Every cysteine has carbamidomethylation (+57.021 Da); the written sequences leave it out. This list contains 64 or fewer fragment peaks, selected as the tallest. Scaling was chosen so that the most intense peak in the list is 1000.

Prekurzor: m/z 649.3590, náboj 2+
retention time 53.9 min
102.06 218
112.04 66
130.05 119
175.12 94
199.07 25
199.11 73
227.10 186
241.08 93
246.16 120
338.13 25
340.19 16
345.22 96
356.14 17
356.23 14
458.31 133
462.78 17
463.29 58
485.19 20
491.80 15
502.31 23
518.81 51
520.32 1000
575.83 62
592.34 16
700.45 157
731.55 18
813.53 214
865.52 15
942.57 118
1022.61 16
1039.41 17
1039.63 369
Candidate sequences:
1. (ac)-SEPELK(gg)LVAR (secure, 99%)
Calculated monoisotopic mass: 1296.7038 Da
Error: -0.2 ppm
Matched intensity: 91%
Bond coverage: 9 of 9
Precursor neutral mass: 1296.703 Da
Matched peaks: 102.06 = a1, 130.05 = b1, 175.12 = y1, 199.11 = internal EP-CO, 227.10 = internal EP, 241.08 = b2-H2O, 246.16 = y2, 338.13 = b3-H2O, 340.19 = internal PEL, 345.22 = y3, 356.14 = b3, 356.23 = internal LK(gg), 458.31 = y4, 462.78 = y7-H2O++, 485.19 = b4, 520.32 = y8++, 575.83 = y9-H2O++, 700.45 = y5, 813.53 = y6, 942.57 = y7, 1022.61 = y8-NH3, 1039.63 = y8

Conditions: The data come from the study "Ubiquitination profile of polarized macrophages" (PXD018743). Sample: Mus musculus. Sample conditions: material: macrophages; treatment: lipopolysaccharide; extract: K-ε-GG ubiquitin remnant peptide enrichment. The protein sample was treated with trypsin for digestion. MS/MS on Q Exactive, fragmentation by HCD.